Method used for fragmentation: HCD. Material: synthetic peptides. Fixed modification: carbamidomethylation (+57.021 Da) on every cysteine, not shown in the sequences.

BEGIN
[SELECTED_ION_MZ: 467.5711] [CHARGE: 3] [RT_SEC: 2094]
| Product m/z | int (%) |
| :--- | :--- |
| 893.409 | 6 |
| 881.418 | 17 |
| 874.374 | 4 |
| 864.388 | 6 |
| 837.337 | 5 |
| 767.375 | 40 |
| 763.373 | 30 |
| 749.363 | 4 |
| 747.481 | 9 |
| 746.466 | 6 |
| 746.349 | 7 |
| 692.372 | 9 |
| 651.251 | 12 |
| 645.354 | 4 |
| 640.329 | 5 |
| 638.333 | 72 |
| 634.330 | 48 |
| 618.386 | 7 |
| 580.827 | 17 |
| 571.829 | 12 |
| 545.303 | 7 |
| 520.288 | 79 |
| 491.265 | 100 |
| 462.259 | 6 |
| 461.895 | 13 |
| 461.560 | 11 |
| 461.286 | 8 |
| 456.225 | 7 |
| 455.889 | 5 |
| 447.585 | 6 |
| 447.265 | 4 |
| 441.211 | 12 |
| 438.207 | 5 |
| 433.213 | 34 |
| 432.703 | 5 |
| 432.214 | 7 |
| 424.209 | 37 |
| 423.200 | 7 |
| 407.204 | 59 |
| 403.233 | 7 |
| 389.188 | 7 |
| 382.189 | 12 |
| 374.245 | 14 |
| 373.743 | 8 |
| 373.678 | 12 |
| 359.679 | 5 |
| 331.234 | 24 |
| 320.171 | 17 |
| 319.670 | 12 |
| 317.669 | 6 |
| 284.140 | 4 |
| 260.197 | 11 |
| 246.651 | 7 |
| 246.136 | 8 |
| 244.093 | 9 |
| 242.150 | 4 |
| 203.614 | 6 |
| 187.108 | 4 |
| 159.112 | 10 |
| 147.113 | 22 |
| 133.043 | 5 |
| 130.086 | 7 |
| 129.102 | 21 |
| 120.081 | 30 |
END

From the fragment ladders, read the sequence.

The 3+ precursor ion, m/z 467.5711, has neutral mass 1399.691 Da.

y series, C-terminal residue first, counted from water plus a proton (19.018):
y1 147.113: +128.095 = K
y2 260.197: +113.084 = L/I
y3 331.234: +71.037 = A
y4 491.265: +160.031 = C(+57.02)
y5 638.333: +147.068 = F
y6 767.375: +129.042 = E
y7 881.418: +114.043 = N
Last y ion to whole peptide (MH+): 519.28 = residues left unassigned

b series | from N-terminus | start H+ (1.007):
b2 320.171: +319.164 = possibly R + Y
b3 407.204: +87.033 = S
b4 520.288: +113.084 = L/I
b5 634.330: +114.042 = N
b6 763.373: +129.043 = E

Partial sequence: (319.164 Da)SLNEFCALK. Mass does not tell L from I, so L stands for either.

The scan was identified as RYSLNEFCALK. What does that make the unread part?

RY accounts for the 319.164 gap (calc. 319.164).
The whole peptide comes to 1399.692 Da, against 1399.691 measured.

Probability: 0.99
Marked peaks:
mz,ion
491.265,y4
520.288,b4
638.333,y5
407.204,b3
634.330,b5
767.375,y6
763.373,b6
120.081,immonium F
331.234,y3
147.113,y1
129.102,y1-H2O
881.418,y7
320.171,b2
461.895,precursor-NH3 3+
441.211,y7 2+
319.670,y5 2+
373.678,b6-NH3 2+
382.189,b6 2+
260.197,y2
244.093,internal-NE
246.136,y4 2+
746.349,b6-NH3
130.086,y1-NH3
864.388,y7-NH3
893.409,b7-NH3
317.669,b5 2+
133.043,immonium C(cam)
432.703,y7-NH3 2+
749.363,y6-H2O